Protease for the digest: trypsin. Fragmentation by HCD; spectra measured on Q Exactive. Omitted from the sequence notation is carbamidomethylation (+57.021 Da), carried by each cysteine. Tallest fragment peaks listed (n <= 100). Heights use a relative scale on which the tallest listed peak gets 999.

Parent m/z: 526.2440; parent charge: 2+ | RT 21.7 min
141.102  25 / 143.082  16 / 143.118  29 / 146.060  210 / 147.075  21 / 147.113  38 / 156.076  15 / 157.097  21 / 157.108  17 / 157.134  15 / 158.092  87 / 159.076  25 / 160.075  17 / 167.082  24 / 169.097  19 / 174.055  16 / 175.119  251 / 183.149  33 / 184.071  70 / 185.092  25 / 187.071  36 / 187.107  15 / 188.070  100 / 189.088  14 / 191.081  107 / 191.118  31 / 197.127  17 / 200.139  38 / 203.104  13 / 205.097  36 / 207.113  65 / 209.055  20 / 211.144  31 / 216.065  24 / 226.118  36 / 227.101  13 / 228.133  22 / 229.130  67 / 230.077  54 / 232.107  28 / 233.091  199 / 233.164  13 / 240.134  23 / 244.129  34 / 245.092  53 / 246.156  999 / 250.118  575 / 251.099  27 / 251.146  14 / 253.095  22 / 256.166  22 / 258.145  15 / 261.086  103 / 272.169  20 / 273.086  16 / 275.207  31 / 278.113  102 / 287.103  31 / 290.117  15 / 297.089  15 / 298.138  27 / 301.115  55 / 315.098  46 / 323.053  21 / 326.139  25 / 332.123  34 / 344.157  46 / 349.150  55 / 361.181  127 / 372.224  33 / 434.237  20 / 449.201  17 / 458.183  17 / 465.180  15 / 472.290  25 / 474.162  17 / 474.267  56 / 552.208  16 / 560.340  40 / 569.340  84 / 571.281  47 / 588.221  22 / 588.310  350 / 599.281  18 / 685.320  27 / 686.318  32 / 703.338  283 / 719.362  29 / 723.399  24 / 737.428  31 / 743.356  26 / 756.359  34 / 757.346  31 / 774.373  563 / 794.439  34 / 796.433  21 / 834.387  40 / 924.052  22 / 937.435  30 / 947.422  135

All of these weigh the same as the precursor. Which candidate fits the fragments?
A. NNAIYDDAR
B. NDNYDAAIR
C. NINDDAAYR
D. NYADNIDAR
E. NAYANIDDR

D fits best. Ion types: b and y; matched: 4 for A, 3 for B, 3 for C, 10 for D and 4 for E.

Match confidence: 99%
Ions assigned:
- y1-H2O, 157.11
- y1-NH3, 158.09
- int. AD-CO, 159.08
- y1, 175.12
- int. AD, 187.07
- int. NI-CO, 200.14
- int. NI, 228.13
- y2-NH3, 229.13
- int. DN, 230.08
- y2, 246.16
- a2, 250.12
- b2-NH3, 261.09
- b2, 278.11
- int. ADN, 301.12
- b3-NH3, 332.12
- y3-NH3, 344.16
- b3, 349.15
- y3, 361.18
- y4, 474.27
- y5-NH3, 571.28
- y5, 588.31
- y6-H2O, 685.32
- y6, 703.34
- y7-H2O, 756.36
- y7-NH3, 757.35
- y7, 774.37
- y8, 937.44